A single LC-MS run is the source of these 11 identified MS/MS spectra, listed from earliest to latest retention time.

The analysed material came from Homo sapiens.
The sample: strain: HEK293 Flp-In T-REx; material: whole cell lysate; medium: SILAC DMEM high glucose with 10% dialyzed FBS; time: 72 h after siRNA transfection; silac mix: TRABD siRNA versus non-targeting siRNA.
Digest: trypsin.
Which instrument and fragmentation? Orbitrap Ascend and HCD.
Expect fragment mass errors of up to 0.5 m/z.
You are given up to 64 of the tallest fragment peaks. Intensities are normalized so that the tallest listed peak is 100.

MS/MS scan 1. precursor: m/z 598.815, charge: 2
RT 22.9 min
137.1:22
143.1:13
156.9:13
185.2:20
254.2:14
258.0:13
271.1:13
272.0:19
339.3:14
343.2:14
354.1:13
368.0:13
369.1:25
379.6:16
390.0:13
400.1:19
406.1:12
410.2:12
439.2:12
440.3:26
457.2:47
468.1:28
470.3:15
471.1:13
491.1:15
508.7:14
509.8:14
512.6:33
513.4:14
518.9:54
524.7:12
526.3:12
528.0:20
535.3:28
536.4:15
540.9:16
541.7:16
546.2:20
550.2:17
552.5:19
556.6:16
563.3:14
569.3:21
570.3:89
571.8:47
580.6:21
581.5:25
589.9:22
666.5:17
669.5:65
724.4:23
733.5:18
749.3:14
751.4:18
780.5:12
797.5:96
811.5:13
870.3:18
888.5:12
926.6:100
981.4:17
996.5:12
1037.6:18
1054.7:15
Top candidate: AAQEQVLNASR[+10.0083], probability 0.99
Species: Homo sapiens; Order taken from the database: none
Marked peaks: 143.1 b2 | 185.2 y1 | 254.2 b3-NH3 or y2-H2O | 271.1 b3 | 272.0 y2 | 343.2 y3 | 400.1 b4 | 439.2 y4-H2O | 440.3 y4-NH3 | 457.2 y4 | 518.9 y9-H2O++ | 528.0 y9++ or b5 | 563.3 y10++ | 570.3 y5 | 589.9 precursor-H2O++ | 669.5 y6 | 780.5 y7-NH3 | 797.5 y7 | 926.6 y8 | 1054.7 y9

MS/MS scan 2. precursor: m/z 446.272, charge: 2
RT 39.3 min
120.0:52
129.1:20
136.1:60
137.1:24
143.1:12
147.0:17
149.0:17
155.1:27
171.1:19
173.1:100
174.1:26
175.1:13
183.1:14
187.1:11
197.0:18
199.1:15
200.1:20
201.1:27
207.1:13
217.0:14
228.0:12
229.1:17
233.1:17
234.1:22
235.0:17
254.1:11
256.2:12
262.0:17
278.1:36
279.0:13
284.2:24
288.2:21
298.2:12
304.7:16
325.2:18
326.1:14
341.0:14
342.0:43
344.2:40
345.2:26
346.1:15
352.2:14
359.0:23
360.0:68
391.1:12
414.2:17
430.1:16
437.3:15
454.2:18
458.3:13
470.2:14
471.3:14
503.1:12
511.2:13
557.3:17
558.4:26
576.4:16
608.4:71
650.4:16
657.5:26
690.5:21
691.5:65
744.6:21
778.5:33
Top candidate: IGLPGVAEK[+8.0142], probability 0.85
Species: Homo sapiens; Order taken from the database: V6-E8
Marked peaks: 143.1 a2 | 155.1 y1 | 171.1 b2 | 256.2 a3 | 284.2 y2 or b3 | 304.7 y6++ | 454.2 y4 | 511.2 y5 | 608.4 y6 or b7 | 778.5 y8

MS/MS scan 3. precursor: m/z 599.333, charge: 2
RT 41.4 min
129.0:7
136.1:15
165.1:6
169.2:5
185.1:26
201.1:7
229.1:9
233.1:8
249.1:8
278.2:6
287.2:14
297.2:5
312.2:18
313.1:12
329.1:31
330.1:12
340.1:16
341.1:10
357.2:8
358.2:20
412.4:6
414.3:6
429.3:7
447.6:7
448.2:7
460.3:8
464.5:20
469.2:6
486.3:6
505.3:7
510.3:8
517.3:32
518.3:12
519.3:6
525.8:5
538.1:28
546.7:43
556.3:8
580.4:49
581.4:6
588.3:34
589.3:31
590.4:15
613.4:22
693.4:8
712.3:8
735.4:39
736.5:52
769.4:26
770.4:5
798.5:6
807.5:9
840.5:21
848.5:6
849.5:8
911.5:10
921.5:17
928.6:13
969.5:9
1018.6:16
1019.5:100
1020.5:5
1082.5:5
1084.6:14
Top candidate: IYNNIPANLR[+10.0083], probability 0.90
Species: Homo sapiens; Order taken from the database: P6-A7, N8-L9
Marked peaks: 136.1 immonium Y | 185.1 y1 | 249.1 a2 | 412.4 y3 | 505.3 b4 | 580.4 y5 | 581.4 y5 isotope | 693.4 y6 | 769.4 b7-NH3 | 770.4 b7-NH3 isotope | 807.5 y7 | 921.5 y8 | 1084.6 y9

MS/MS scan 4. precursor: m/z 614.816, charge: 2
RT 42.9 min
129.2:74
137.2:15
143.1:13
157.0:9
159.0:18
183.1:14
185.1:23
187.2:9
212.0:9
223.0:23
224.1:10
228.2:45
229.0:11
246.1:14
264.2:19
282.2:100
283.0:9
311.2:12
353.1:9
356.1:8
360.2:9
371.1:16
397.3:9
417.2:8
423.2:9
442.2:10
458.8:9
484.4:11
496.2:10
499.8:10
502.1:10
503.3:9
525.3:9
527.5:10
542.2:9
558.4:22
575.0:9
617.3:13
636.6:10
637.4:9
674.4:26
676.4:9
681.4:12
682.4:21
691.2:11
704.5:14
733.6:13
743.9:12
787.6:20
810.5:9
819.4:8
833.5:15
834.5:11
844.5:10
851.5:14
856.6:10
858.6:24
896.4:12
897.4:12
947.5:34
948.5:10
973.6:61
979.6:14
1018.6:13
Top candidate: K[+8.0142]LQFFC[+57.0215]DPR[+10.0083], probability 0.99
Species: Homo sapiens; Order taken from the database: K1-L2, F5-C6
Marked peaks: 185.1 y1 | 264.2 y2-H2O | 282.2 y2 | 360.2 b3-H2O | 397.3 y3 | 525.3 b4 | 704.5 y5 | 833.5 y6-H2O | 851.5 y6 | 947.5 b7 | 948.5 b7 isotope | 979.6 y7

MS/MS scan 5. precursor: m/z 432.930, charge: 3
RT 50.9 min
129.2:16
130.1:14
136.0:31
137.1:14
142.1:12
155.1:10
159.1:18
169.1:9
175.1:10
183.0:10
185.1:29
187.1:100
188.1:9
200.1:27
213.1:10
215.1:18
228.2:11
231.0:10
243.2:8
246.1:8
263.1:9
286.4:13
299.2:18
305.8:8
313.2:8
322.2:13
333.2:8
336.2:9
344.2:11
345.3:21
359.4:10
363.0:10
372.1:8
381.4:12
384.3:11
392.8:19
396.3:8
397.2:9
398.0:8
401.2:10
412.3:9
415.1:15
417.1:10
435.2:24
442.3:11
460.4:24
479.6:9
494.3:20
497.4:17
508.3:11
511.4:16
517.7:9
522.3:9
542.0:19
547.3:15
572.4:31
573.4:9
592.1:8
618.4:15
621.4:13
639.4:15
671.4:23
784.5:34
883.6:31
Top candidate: TIAQVLVHLHR[+10.0083], probability 0.99
Species: Homo sapiens; Order taken from the database: T1-I2, A3-Q4
Marked peaks: 185.1 y1 | 187.1 a2 | 215.1 b2 | 322.2 y2 | 336.2 y5++ | 392.8 y6++ | 397.2 b4-NH3 | 435.2 y3 | 442.3 y7++ | 542.0 y9++ | 572.4 y4 | 573.4 y4 isotope | 671.4 y5 | 784.5 y6 | 883.6 y7

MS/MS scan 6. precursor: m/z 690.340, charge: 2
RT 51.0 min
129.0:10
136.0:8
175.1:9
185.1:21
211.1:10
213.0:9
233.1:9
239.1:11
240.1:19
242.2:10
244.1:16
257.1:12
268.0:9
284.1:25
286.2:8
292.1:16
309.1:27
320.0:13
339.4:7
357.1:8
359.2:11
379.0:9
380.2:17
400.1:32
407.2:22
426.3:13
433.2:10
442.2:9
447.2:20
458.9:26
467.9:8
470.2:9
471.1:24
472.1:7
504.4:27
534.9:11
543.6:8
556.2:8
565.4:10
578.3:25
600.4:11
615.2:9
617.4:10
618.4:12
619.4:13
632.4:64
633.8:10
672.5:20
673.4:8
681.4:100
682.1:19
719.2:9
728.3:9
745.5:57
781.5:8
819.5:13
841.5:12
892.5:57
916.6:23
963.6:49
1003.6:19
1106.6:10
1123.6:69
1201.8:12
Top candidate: QQC[+57.0215]AFIQFATR[+10.0083], probability 0.99
Species: Homo sapiens; Order taken from the database: none
Marked peaks: 185.1 y1 | 239.1 b2-H2O | 240.1 b2-NH3 | 257.1 b2 | 286.2 y2 | 339.4 y3-H2O | 357.1 y3 | 400.1 b3-NH3 | 470.2 b4-H2O | 471.1 b4-NH3 | 472.1 b4-NH3 isotope | 504.4 y4 | 617.4 b5-H2O or y10-H2O++ | 618.4 b5-NH3 | 632.4 y5 | 681.4 precursor-H2O++ | 745.5 y6 | 892.5 y7 | 963.6 y8 | 1106.6 y9-NH3 | 1123.6 y9

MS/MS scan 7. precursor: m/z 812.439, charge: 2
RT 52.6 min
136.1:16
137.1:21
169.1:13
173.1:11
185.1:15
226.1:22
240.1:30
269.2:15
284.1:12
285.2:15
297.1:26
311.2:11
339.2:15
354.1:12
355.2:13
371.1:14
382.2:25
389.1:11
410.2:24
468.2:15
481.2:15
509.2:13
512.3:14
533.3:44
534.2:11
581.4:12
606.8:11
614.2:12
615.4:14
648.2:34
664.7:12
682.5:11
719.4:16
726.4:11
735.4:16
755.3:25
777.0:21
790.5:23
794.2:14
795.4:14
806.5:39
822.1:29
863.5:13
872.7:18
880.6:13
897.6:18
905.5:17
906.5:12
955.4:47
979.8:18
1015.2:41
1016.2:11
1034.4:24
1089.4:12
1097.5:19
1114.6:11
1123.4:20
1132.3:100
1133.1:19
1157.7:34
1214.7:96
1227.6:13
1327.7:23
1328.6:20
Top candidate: APGAIGPYSQAVLVDR[+10.0083], probability 0.99
Species: Homo sapiens; Order taken from the database: P7-Y8, S9-Q10, A11-V12, L13-D15
Marked peaks: 136.1 immonium Y | 169.1 b2 | 185.1 y1 | 226.1 b3 | 269.2 a4 | 297.1 b4 | 382.2 a5 or y3-NH3 | 410.2 b5 | 512.3 y4 | 664.7 y12++ | 682.5 y6 | 777.0 y15++ | 897.6 y8 | 1157.7 y10 | 1214.7 y11 | 1327.7 y12 | 1328.6 y12 isotope

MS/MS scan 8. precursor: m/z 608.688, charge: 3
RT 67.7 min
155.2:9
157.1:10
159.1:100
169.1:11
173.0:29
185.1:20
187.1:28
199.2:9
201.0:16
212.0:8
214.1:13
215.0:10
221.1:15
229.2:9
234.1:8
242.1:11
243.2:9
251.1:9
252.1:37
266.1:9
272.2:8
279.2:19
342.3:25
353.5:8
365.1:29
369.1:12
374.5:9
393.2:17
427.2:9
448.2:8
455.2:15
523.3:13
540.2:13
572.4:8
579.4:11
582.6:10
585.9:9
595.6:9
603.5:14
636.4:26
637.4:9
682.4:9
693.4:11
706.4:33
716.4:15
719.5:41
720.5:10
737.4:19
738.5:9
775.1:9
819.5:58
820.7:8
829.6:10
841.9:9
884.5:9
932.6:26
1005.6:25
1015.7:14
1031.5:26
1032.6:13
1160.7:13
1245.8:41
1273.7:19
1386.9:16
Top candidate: SVAAIHPSLEIPMLIPK[+8.0142], probability 0.90
Species: Homo sapiens; Order taken from the database: S1-V2, A3-H6, P7-E10, P12-L14
Marked peaks: 155.2 y1 | 159.1 a2 | 169.1 b2-H2O | 187.1 b2 | 252.1 y2 | 365.1 y3 | 579.4 b6 | 706.4 y6 | 775.1 y14-H2O++ | 819.5 y7 | 820.7 y7 isotope | 1005.6 b10 | 1245.8 y11

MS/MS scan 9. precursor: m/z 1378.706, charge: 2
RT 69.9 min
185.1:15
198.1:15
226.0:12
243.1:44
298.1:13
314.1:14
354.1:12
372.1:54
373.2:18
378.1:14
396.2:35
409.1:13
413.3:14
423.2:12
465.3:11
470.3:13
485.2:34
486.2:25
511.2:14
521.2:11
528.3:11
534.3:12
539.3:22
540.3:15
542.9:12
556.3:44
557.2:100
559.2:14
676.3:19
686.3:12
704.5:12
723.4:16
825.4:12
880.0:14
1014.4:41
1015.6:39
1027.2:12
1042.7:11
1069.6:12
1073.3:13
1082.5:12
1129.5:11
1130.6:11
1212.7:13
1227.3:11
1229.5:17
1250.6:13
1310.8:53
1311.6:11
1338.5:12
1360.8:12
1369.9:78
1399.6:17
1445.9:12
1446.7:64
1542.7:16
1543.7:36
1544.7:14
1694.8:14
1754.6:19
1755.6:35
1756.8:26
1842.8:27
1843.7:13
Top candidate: R[+10.0083]NDFQLIGIQDGYLSLLQDSGEVR[+10.0083], probability 0.90
Species: Homo sapiens; Order taken from the database: R1-D3, F4-D11, G12-D19, E22-V23
Marked peaks: 185.1 y1 | 378.1 b3-H2O | 396.2 b3 | 413.3 y3 | 470.3 y4 | 539.3 y5-H2O | 557.2 y5 | 1310.8 b11 | 1369.9 precursor-H2O++ | 1446.7 y13

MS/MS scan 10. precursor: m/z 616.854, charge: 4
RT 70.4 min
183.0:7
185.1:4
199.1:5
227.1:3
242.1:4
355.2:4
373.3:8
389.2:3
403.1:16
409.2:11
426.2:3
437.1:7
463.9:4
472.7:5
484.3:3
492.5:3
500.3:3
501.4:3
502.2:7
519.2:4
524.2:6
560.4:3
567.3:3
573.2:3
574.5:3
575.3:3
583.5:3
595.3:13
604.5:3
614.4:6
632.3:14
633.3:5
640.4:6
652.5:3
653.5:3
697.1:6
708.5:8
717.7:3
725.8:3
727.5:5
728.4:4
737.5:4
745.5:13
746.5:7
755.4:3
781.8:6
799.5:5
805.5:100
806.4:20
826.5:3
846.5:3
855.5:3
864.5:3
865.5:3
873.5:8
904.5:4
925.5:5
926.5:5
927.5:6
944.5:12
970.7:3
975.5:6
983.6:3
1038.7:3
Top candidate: TGIIVTTSEAVLLQLVADK[+8.0142]DHPK[+8.0142], probability 0.90
Species: Homo sapiens; Order taken from the database: T1-V5, T6-V11, L12-L15, A17-D20, H21-K23
Marked peaks: 389.2 y3 | 484.3 b5 | 697.1 y12++ | 745.5 a8 | 826.5 y7 | 925.5 y8

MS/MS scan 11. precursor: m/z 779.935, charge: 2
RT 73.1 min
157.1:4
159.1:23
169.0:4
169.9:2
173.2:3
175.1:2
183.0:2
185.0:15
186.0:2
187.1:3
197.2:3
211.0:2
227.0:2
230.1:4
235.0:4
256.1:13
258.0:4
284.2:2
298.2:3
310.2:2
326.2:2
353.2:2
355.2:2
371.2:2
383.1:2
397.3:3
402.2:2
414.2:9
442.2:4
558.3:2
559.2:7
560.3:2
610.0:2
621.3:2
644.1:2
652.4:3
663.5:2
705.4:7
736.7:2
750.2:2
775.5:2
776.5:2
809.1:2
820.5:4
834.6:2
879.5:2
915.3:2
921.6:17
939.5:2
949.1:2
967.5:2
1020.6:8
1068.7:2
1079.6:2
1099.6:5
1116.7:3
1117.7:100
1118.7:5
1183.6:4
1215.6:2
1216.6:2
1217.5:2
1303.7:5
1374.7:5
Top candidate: IAAWPVSEFFLIR[+10.0083], probability 0.99
Species: Homo sapiens; Order taken from the database: I1-A3, F10-L11, I12-R13
Marked peaks: 157.1 a2 | 159.1 immonium W | 185.0 y1 or b2 | 256.1 b3 | 298.2 y2 | 414.2 a4 | 442.2 b4 | 558.3 y4 | 559.2 y9++ | 652.4 y10++ | 705.4 y5 | 834.6 y6 | 921.6 y7 | 1020.6 y8 | 1099.6 y9-H2O | 1117.7 y9 | 1118.7 y9 isotope | 1303.7 y10